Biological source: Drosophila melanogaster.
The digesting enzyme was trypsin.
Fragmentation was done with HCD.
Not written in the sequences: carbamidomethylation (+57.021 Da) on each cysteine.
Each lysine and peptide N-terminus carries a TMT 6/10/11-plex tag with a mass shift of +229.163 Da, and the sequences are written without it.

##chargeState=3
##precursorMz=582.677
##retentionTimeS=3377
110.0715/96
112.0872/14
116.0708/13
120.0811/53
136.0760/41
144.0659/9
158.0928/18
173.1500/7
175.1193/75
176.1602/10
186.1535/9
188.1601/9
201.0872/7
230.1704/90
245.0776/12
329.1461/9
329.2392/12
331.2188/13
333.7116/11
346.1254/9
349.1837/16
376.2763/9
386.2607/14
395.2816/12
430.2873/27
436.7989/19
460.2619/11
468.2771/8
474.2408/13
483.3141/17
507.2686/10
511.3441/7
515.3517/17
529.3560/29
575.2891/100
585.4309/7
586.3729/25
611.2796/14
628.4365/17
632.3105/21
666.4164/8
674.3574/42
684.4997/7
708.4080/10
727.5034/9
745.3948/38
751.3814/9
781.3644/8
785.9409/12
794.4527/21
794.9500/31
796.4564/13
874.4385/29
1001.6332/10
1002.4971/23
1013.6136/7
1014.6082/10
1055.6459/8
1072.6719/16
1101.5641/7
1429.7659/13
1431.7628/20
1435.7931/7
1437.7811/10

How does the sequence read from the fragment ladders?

The precursor, m/z 582.677 with charge state 3+, has neutral mass 1745.009 Da.

y series, C-terminal residue first, counted from water plus a proton (19.018):
y1 175.1193: +156.1015 = R
y ion 1001.6332: +826.5139 = an unresolved gap
y ion 1072.6719: +71.0387 = A
How far from the last y ion to MH+? 673.34 = an unresolved gap

From a start of one proton (1.007), the b ions read from the N-terminal end:
b1 331.2188: +330.2115 = T with the terminal +229.16
b2 460.2619: +129.0431 = E
b3 575.2891: +115.0272 = D
b4 674.3574: +99.0683 = V
b5 745.3948: +71.0374 = A
b6 874.4385: +129.0437 = E
b7 1002.4971: +128.0586 = Q
b8 1101.5641: +99.0670 = V
What is left from the last b ion to MH+ less water: 626.44 = an unresolved gap

Between the cleavages of b 1101.5641 and y 175.1193, by the precursor mass: 470.34 = a mass that would fit K(+229.16) + L/I

Putting the steps together: TEDVAEQV(470.34 Da)R. This is not a full sequence.

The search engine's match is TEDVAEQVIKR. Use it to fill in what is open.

- IK(+229.16): calculated 470.342, observed 470.34
Its calculated mass is 1745.009 Da, and the precursor gives 1745.009.

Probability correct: 99%
Assignments:
y1 +R 175.1193
y5 2+ 436.7989
y6 +E 1001.6332
y7 +A 1072.6719
y8 2+ +V 586.3729
y10 2+ +ED 708.4080
b1 +T 331.2188
b2 +E 460.2619
b3 +D 575.2891
b4 +V 674.3574
b5 +A 745.3948
b6 +E 874.4385
b7 +Q 1002.4971
b8 +V 1101.5641
y1-NH3 158.0928
y2-NH3 515.3517
y3-NH3 628.4365
y4-NH3 727.5034
y7-NH3 1055.6459
AEQ internal 329.1461
R-NH3 immonium 112.0872
tag ion 230.1704